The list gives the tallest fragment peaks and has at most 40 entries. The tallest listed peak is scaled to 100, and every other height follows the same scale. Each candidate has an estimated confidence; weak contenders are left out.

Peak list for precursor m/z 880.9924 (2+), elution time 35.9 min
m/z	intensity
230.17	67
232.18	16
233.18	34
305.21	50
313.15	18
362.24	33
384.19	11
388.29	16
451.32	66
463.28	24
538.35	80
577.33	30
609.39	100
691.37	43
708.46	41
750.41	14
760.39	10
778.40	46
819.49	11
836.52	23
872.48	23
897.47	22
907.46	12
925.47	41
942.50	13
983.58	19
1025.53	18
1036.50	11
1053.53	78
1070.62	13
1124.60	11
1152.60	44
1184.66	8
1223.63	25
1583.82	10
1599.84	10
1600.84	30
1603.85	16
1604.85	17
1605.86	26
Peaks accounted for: 451.32 [y1 +K(+304.21)], 538.35 [y2 +S], 609.39 [y3 +A], 708.46 [y4 +V], 836.52 [y5 +Q], 983.58 [y6 +F], 1070.62 [y7 +S], 1184.66 [y8 +N], 362.24 [b1 +(+304.21)-G], 463.28 [b2 +T], 577.33 [b3 +N], 691.37 [b4 +N], 778.40 [b5 +S], 925.47 [b6 +F], 1053.53 [b7 +Q], 1152.60 [b8 +V], 1223.63 [b9 +A], 819.49 [y5-17], 760.39 [b5-18], 907.46 [b6-18], 1036.50 [b7-17], 750.41 [a5], 897.47 [a6], 1025.53 [a7], 1124.60 [a8], 872.48 [precursor-17(2+)], 305.21 [cleaved tag]
Match: (+304.21)-GTNNSFQVASK(+304.21)
Estimated confidence: high, 99%
Close rivals: -
Elemental formula: C64[13C]14H127N17[15N]4O24 | Calculated monoisotopic mass: 1759.9714 Da | Matched intensity: 76% | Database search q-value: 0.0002 | Protein match: cGMP-dependent 3',5'-cyclic phosphodiesterase (Pde2a, Q01062) | Species: Rattus norvegicus | Precursor neutral mass: 1759.970 Da

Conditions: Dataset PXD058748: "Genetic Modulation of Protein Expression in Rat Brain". Sample from Rattus norvegicus. Conditions of this sample: material: whole brain. Enzyme used for proteolysis: trypsin. Instrument: Orbitrap Fusion (fragmentation by HCD).